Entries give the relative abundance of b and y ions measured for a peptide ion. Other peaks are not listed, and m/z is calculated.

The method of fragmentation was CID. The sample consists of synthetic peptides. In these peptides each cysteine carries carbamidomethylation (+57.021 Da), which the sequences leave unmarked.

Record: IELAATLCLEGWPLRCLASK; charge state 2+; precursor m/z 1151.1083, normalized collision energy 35
- 418.2660 (2) (y(4));
- 427.2551 (6) (b(4));
- 498.2922 (2) (b(5));
- 578.2966 (6) (y(5));
- 594.3214 (2) (y(10)++);
- 599.3399 (6) (b(6));
- 658.8427 (4) (y(11)++);
- 712.4240 (13) (b(7));
- 715.3846 (4) (y(12)++);
- 734.3978 (9) (y(6));
- 795.4000 (4) (y(13)++);
- 847.4818 (6) (y(7));
- 851.9420 (11) (y(14)++);
- 862.4636 (2) (b(15)++);
- 872.4546 (9) (b(8));
- 902.4658 (6) (y(15)++);
- 937.9844 (15) (y(16)++);
- 942.4789 (6) (b(16)++);
- 944.5346 (100) (y(8));
- 973.5030 (23) (y(17)++);
- 985.5387 (9) (b(9));
- 999.0210 (6) (b(17)++);
- 1030.0450 (40) (y(18)++);
- 1034.5396 (4) (b(18)++);
- 1078.0555 (9) (b(19)++);
- 1094.5663 (34) (y(19)++);
- 1114.5813 (19) (b(10));
- 1130.6139 (17) (y(9));
- 1171.6028 (6) (b(11));
- 1187.6354 (64) (y(10));
- 1316.6780 (26) (y(11));
- 1357.6820 (11) (b(12));
- 1429.7621 (13) (y(12));
- 1454.7349 (4) (b(13));
- 1589.7927 (28) (y(13));
- 1702.8767 (15) (y(14));
- 1723.9200 (11) (b(15));
- 1803.9244 (13) (y(15));
- 1874.9615 (11) (y(16));
- 1997.0347 (9) (b(17))

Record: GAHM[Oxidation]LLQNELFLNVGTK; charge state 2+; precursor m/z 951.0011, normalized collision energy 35
- 305.1819 (9) (y(3));
- 404.2504 (11) (y(4));
- 413.1602 (4) (b(4));
- 518.2933 (24) (y(5));
- 526.2442 (13) (b(5));
- 631.3774 (28) (y(6));
- 631.8406 (7) (y(11)++);
- 639.3283 (26) (b(6));
- 749.3796 (4) (b(13)++);
- 767.3868 (22) (b(7));
- 778.4457 (33) (y(7));
- 798.9138 (7) (b(14)++);
- 818.4424 (9) (y(14)++);
- 827.4245 (2) (b(15)++);
- 877.9484 (9) (b(16)++);
- 881.4298 (11) (b(8));
- 886.9718 (100) (y(15)++);
- 891.5298 (22) (y(8));
- 922.4904 (9) (y(16)++);
- 1010.4724 (13) (b(9));
- 1020.5724 (15) (y(9));
- 1123.5564 (26) (b(10));
- 1134.6154 (41) (y(10));
- 1262.6740 (35) (y(11));
- 1270.6249 (24) (b(11));
- 1375.7579 (35) (y(12));
- 1383.7090 (26) (b(12));
- 1488.8420 (17) (y(13));
- 1497.7518 (11) (b(13));
- 1596.8203 (22) (b(14));
- 1635.8774 (11) (y(14));
- 1653.8418 (2) (b(15))

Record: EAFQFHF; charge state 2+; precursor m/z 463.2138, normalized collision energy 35
- 166.0863 (3) (y(1));
- 201.0870 (2) (b(2));
- 289.6397 (4) (y(4)++);
- 303.1452 (21) (y(2));
- 348.1554 (2) (b(3));
- 363.1739 (29) (y(5)++);
- 450.2136 (100) (y(3));
- 578.2722 (35) (y(4));
- 725.3406 (9) (y(5))

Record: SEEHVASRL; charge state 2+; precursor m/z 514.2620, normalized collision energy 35
- 217.0819 (11) (b(2));
- 242.0953 (1) (b(4)++);
- 288.2030 (11) (y(2));
- 291.6295 (4) (b(5)++);
- 341.7034 (55) (y(6)++);
- 346.1245 (3) (b(3));
- 370.6641 (3) (b(7)++);
- 375.2350 (21) (y(3));
- 406.2247 (34) (y(7)++);
- 446.2722 (100) (y(4));
- 448.7147 (100) (b(8)++);
- 470.7460 (14) (y(8)++);
- 483.1834 (90) (b(4));
- 545.3406 (70) (y(5));
- 582.2518 (60) (b(5));
- 653.2889 (5) (b(6));
- 682.3995 (23) (y(6));
- 740.3210 (4) (b(7));
- 811.4421 (8) (y(7));
- 896.4221 (4) (b(8))

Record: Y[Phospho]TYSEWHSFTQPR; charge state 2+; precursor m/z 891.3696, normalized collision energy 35
- 272.1717 (20) (y(2));
- 345.0846 (14) (b(2));
- 368.1928 (1) (y(6)++);
- 400.2303 (12) (y(3));
- 436.7223 (3) (y(7)++);
- 501.2780 (26) (y(4));
- 508.1479 (5) (b(3));
- 529.7620 (4) (y(8)++);
- 567.7001 (3) (b(8)++);
- 594.2833 (3) (y(9)++);
- 595.1800 (3) (b(4));
- 637.7993 (34) (y(10)++);
- 641.2343 (1) (b(9)++);
- 648.3464 (38) (y(5));
- 691.7581 (5) (b(10)++);
- 719.3309 (31) (y(11)++);
- 724.2225 (6) (b(5));
- 735.3784 (94) (y(6));
- 755.7874 (3) (b(11)++);
- 769.8548 (12) (y(12)++);
- 804.3138 (4) (b(12)++);
- 872.4373 (100) (y(7));
- 910.3019 (6) (b(6));
- 1047.3608 (50) (b(7));
- 1058.5166 (73) (y(8));
- 1134.3928 (13) (b(8));
- 1187.5592 (24) (y(9));
- 1274.5913 (18) (y(10));
- 1281.4612 (11) (b(9));
- 1382.5089 (5) (b(10));
- 1437.6545 (3) (y(11));
- 1510.5675 (24) (b(11));
- 1607.6202 (2) (b(12))

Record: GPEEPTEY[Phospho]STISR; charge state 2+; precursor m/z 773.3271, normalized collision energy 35
- 262.1510 (6) (y(2));
- 284.1241 (6) (b(3));
- 375.2350 (2) (y(3));
- 403.6758 (3) (y(6)++);
- 413.1667 (15) (b(4));
- 468.1971 (2) (y(7)++);
- 476.2827 (2) (y(4));
- 510.2195 (2) (b(5));
- 518.7210 (1) (y(8)++);
- 563.3148 (9) (y(5));
- 567.2474 (16) (y(9)++);
- 611.2672 (2) (b(6));
- 631.7687 (4) (y(10)++);
- 696.2900 (3) (y(11)++);
- 740.3098 (15) (b(7));
- 744.8163 (27) (y(12)++);
- 806.3444 (13) (y(6));
- 935.3870 (5) (y(7));
- 983.3394 (2) (b(8));
- 1036.4347 (6) (y(8));
- 1070.3715 (1) (b(9));
- 1133.4874 (100) (y(9));
- 1171.4191 (2) (b(10));
- 1262.5300 (5) (y(10));
- 1284.5032 (7) (b(11));
- 1371.5352 (1) (b(12))

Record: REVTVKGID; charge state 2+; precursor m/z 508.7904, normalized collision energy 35
- 243.6372 (2) (b(4)++);
- 247.1288 (4) (y(2));
- 286.1510 (6) (b(2));
- 304.1503 (6) (y(3));
- 316.6843 (2) (y(6)++);
- 357.2189 (8) (b(6)++);
- 385.2194 (48) (b(3));
- 430.7398 (100) (y(8)++);
- 432.2453 (56) (y(4));
- 442.2716 (96) (b(8)++);
- 486.2671 (26) (b(4));
- 531.3137 (8) (y(5));
- 585.3355 (100) (b(5));
- 632.3614 (8) (y(6));
- 713.4304 (100) (b(6));
- 770.4519 (14) (b(7));
- 860.4724 (4) (y(8))

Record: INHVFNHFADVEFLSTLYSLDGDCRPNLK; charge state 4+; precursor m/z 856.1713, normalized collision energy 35
- 260.1969 (1) (y(2));
- 288.1488 (1) (b(7)+++);
- 301.4886 (1) (y(7)+++);
- 360.8506 (3) (b(9)+++);
- 365.1932 (9) (b(3));
- 374.2398 (1) (y(3));
- 394.2158 (22) (y(6)++);
- 399.1930 (5) (b(10)+++);
- 431.7196 (11) (b(7)++);
- 432.2158 (8) (b(11)+++);
- 451.7293 (5) (y(7)++);
- 464.2616 (9) (b(4));
- 471.2926 (12) (y(4));
- 475.2299 (4) (b(12)+++);
- 480.2400 (16) (y(8)++);
- 505.2538 (23) (b(8)++);
- 517.5926 (5) (y(13)+++);
- 524.2527 (5) (b(13)+++);
- 537.7535 (5) (y(9)++);
- 540.7723 (14) (b(9)++);
- 551.2751 (9) (y(14)+++);
- 561.9474 (5) (b(14)+++);
- 580.2858 (7) (y(15)+++);
- 590.9581 (7) (b(15)+++);
- 594.2955 (8) (y(10)++);
- 598.2858 (26) (b(10)++);
- 611.3300 (7) (b(5));
- 617.9805 (8) (y(16)+++);
- 624.6407 (8) (b(16)+++);
- 627.3937 (4) (y(5));
- 637.8115 (18) (y(11)++);
- 647.8200 (19) (b(11)++);
- 662.3354 (4) (b(17)+++);
- 712.3413 (70) (b(12)++);
- 716.6898 (18) (b(18)+++);
- 719.3432 (42) (y(12)++);
- 725.3729 (27) (b(6));
- 743.0403 (12) (y(19)+++);
- 745.7005 (8) (b(19)+++);
- 775.8852 (26) (y(13)++);
- 781.3826 (11) (y(20)+++);
- 783.3952 (18) (b(20)+++);
- 785.8755 (76) (b(13)++);
- 787.4243 (18) (y(6));
- 805.0616 (15) (y(21)+++);
- 821.7375 (24) (b(21)+++);
- 826.4091 (46) (y(14)++);
- 840.7446 (34) (b(22)+++);
- 842.4175 (46) (b(14)++);
- 862.4318 (14) (b(7));
- 869.9250 (92) (y(15)++);
- 885.9335 (19) (b(15)++);
- 899.7708 (8) (y(23)+++);
- 902.4512 (11) (y(7));
- 926.4671 (93) (y(16)++);
- 932.4305 (22) (b(24)+++);
- 936.4574 (16) (b(16)++);
- 937.7851 (15) (y(24)+++);
- 959.4727 (16) (y(8));
- 984.4642 (30) (b(25)+++);
- 986.8079 (24) (y(25)+++);
- 992.9995 (15) (b(17)++);
- 1000.0013 (93) (y(17)++);
- 1009.5002 (7) (b(8));
- 1016.8151 (11) (b(26)+++);
- 1019.8307 (49) (y(26)+++);
- 1054.8295 (11) (b(27)+++);
- 1064.5226 (84) (y(18)++);
- 1065.5170 (100) (y(27)+++);
- 1074.4996 (16) (y(9));
- 1080.5374 (5) (b(9));
- 1092.5242 (11) (b(28)+++);
- 1103.5312 (15) (y(28)+++);
- 1114.0568 (36) (y(19)++);
- 1118.0471 (4) (b(19)++);
- 1171.5703 (64) (y(20)++);
- 1174.5891 (9) (b(20)++);
- 1187.5837 (5) (y(10));
- 1195.5643 (7) (b(10));
- 1207.0889 (86) (y(21)++);
- 1232.1027 (15) (b(21)++);
- 1274.6157 (3) (y(11));
- 1280.6230 (18) (y(22)++);
- 1294.6327 (5) (b(11));
- 1318.1268 (4) (b(23)++);
- 1349.1525 (4) (y(23)++);
- 1437.6791 (1) (y(12))

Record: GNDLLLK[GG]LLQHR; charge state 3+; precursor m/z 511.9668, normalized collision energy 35
- 172.0717 (4) (b(2));
- 175.1190 (1) (y(1));
- 277.1639 (2) (y(4)++);
- 287.0986 (7) (b(3));
- 312.1779 (3) (y(2));
- 333.7059 (3) (y(5)++);
- 400.1827 (3) (b(4));
- 440.2365 (11) (y(3));
- 454.7749 (14) (y(6)++);
- 491.2900 (3) (b(8)++);
- 553.3205 (6) (y(4));
- 567.8589 (69) (y(8)++);
- 624.4009 (47) (y(9)++);
- 626.3508 (2) (b(6));
- 666.4045 (8) (y(5));
- 681.9144 (100) (y(10)++)

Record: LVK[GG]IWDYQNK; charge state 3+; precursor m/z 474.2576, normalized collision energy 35
- 147.1128 (1) (y(1));
- 213.1598 (10) (b(2));
- 228.1525 (1) (b(3)++);
- 261.1557 (11) (y(2));
- 276.6425 (4) (y(4)++);
- 284.6945 (3) (b(4)++);
- 334.1559 (4) (y(5)++);
- 377.7342 (20) (b(5)++);
- 389.2143 (6) (y(3));
- 427.1956 (19) (y(6)++);
- 435.2476 (13) (b(6)++);
- 455.2976 (27) (b(3));
- 483.7376 (2) (y(7)++);
- 516.7793 (4) (b(7)++);
- 552.2776 (15) (y(4));
- 568.3817 (14) (b(4));
- 580.8086 (3) (b(8)++);
- 604.8066 (100) (y(8)++);
- 637.8300 (3) (b(9)++);
- 654.3408 (19) (y(9)++);
- 667.3046 (23) (y(5));
- 754.4610 (4) (b(5));
- 853.3839 (5) (y(6));
- 869.4880 (2) (b(6))